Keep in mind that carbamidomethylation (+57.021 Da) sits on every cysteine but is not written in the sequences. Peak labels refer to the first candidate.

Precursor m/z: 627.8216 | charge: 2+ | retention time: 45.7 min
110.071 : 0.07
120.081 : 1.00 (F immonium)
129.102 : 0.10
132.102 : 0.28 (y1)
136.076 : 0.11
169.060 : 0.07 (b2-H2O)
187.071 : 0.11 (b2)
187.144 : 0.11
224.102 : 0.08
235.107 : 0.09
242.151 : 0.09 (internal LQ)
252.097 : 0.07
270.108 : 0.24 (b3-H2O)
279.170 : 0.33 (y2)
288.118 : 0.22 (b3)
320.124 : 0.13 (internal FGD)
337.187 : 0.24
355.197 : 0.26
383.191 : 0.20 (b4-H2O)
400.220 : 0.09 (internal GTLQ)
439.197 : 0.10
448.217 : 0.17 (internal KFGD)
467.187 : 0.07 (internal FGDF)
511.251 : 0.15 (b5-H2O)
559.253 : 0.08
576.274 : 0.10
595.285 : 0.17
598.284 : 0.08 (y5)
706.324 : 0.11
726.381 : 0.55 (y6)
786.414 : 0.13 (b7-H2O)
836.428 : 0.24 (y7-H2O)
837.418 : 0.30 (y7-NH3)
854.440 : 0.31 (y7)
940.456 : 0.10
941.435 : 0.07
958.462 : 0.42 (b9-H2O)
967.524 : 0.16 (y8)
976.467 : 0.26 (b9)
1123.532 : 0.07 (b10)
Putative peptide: EGTLQKFGDFL
Estimated probability: 99%
Not ruled out: none close
Molecular formula: C58H87N13O18
Monoisotopic mass: 1253.6292 Da
Share of listed intensity explained: 75%
Neutral mass: 1253.629 Da
Order not fixed by the main ion series: E1-G2, F7-D9

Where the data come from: Conditions of this sample: run type: standard; material: synthetic tryptic peptide pool. Instrument = Orbitrap Fusion ETD; fragmentation = HCD. Sample: chemically synthesised peptides.